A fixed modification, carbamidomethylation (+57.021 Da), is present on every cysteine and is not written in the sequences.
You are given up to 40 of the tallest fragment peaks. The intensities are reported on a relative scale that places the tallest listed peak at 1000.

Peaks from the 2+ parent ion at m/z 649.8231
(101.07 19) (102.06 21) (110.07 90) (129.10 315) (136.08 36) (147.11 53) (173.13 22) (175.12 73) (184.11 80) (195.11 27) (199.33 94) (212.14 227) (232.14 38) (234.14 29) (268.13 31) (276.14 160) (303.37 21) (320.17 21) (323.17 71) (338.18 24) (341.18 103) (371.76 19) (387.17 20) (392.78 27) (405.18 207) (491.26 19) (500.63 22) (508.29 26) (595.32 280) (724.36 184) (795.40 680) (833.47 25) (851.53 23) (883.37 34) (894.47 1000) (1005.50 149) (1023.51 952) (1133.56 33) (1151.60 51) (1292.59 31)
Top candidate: M(ox)KEVAESYLGR, very high, 99%
Precursor error: -1.5 ppm
Bond coverage: 9 of 10
Order not shown by the fragments: Y8-L9
Peak assignments:
(101.07 19)(unknown) (102.06 21)(imm E) (110.07 90)(unknown) (129.10 315)(unknown) (136.08 36)(imm Y) (147.11 53)(unknown) (173.13 22)(unknown) (175.12 73)(y1) (184.11 80)(unknown) (195.11 27)(unknown) (199.33 94)(unknown) (212.14 227)(b2-CH4SO) (232.14 38)(y2) (234.14 29)(unknown) (268.13 31)(unknown) (276.14 160)(b2) (303.37 21)(unknown) (320.17 21)(unknown) (323.17 71)(unknown) (338.18 24)(unknown) (341.18 103)(b3-CH4SO) (371.76 19)(unknown) (387.17 20)(b3-H2O) (392.78 27)(unknown) (405.18 207)(b3) (491.26 19)(y4-NH3) (500.63 22)(unknown) (508.29 26)(y4) (595.32 280)(y5) (724.36 184)(y6) (795.40 680)(y7) (833.47 25)(unknown) (851.53 23)(unknown) (883.37 34)(unknown) (894.47 1000)(y8) (1005.50 149)(y9-H2O) (1023.51 952)(y9) (1133.56 33)(unknown) (1151.60 51)(y10) (1292.59 31)(unknown)

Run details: Origin (species): Schistosoma mansoni. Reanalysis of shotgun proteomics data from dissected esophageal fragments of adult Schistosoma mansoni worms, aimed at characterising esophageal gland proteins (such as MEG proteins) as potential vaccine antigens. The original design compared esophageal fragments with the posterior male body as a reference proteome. Experimental condition: material: esophageal fragment of adult worm; time: adult, 45 days after mouse infection. Protein cleavage by trypsin. The instrument in this experiment was Q Exactive HF.